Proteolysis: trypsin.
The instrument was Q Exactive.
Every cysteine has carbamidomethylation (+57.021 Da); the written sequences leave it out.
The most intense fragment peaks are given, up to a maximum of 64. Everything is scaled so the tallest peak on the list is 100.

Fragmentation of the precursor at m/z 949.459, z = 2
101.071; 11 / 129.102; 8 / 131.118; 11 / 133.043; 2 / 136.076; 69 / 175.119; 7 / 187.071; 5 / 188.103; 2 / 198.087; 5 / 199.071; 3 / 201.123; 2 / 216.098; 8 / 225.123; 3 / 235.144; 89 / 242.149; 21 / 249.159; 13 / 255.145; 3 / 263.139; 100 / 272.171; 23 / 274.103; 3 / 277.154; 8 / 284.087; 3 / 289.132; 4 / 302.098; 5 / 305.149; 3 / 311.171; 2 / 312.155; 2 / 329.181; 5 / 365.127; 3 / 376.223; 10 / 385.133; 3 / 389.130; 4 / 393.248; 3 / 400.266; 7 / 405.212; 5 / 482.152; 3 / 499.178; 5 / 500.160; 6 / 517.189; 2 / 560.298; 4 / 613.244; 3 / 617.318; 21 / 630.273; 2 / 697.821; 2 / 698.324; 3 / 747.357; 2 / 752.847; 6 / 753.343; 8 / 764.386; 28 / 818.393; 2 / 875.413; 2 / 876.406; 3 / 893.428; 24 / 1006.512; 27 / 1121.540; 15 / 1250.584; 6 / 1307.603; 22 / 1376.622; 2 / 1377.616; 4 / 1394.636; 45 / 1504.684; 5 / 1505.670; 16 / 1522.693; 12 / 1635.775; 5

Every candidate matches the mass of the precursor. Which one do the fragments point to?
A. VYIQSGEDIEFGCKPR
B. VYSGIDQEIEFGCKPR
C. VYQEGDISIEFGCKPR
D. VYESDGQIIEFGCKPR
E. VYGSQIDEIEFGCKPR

Answer: A
Matched b and y ions stand at 18 for A, 11 for B, 11 for C, 11 for D and 12 for E.

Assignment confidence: 99%
Identified fragments:
101.071: Imm-Q
133.043: Imm-C(cam)
136.076: Imm-Y
175.119: y1
187.071: internal GE
188.103: internal QS-CO
198.087: internal QS-H2O
216.098: internal QS
235.144: a2
242.149: internal IQ
249.159: internal YI-CO
255.145: y2-NH3
263.139: b2
272.171: y2
274.103: internal SGE
277.154: internal YI
284.087: internal GED-H2O
289.132: internal CK
302.098: internal GED
311.171: internal IQS-H2O
329.181: internal IQS
365.127: internal FGC
376.223: b3
389.130: internal SGED
400.266: y3
405.212: internal YIQ
560.298: y4
617.318: y5
697.821: y12^2+
698.324: y12^2+ M+1
747.357: y6-NH3
752.847: y13-H2O^2+
753.343: y13-NH3^2+
764.386: y6
818.393: y14^2+
875.413: y7-H2O
876.406: y7-NH3
893.428: y7
1006.512: y8
1121.540: y9
1250.584: y10
1307.603: y11
1376.622: y12-H2O
1377.616: y12-NH3
1394.636: y12
1504.684: y13-H2O
1505.670: y13-NH3
1522.693: y13
1635.775: y14